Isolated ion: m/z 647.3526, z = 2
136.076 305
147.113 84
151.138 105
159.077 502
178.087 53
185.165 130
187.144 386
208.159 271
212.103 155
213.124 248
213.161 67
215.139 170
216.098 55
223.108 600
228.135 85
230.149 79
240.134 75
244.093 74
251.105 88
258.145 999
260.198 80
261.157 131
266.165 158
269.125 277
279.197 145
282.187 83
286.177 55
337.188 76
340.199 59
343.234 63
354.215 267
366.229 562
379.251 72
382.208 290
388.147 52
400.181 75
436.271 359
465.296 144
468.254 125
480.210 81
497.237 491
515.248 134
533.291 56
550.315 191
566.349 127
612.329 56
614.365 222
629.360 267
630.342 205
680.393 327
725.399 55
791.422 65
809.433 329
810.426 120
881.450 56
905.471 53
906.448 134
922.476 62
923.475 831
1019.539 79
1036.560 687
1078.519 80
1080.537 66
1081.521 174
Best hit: TGVLNENTVSAGK(+4.03)
Probability: 0.99
Modifications: a SILAC label on K13
Formula: C53H88[2H]4N16O21
Cleavages seen: 11 of 12
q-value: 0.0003
Protein: EH domain-binding protein 1 (EHBP1, Q8NDI1)
Fragment assignments: 151.138 y1 | 159.077 b2 | 185.165 internal-VL-CO | 208.159 y2 | 213.161 internal-VL | 216.098 internal-NT | 228.135 internal-LN | 230.149 a3 | 240.134 b3-H2O | 244.093 internal-NE | 258.145 b3 | 279.197 y3 | 366.229 y4 | 465.296 y5 | 566.349 y6 | 680.393 y7 | 791.422 y8-H2O | 809.433 y8 | 905.471 y9-H2O | 906.448 y9-NH3 | 923.475 y9 | 1019.539 y10-NH3 | 1036.560 y10

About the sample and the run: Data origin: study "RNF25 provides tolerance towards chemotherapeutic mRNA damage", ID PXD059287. Biological source: Homo sapiens. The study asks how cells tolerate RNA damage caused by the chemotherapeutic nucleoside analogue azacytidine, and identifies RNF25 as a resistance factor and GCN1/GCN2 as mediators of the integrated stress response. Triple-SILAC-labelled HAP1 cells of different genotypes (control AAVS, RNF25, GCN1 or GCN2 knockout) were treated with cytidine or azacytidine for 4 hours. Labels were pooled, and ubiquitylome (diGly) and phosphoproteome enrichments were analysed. The sample: strain: HAP1; material: cells; dose: 5 µM; time: 4 hours; extract: diGly (ubiquitin remnant) peptide enrichment. Protease: trypsin. The spectra come from Q Exactive Plus, and fragmentation was by HCD.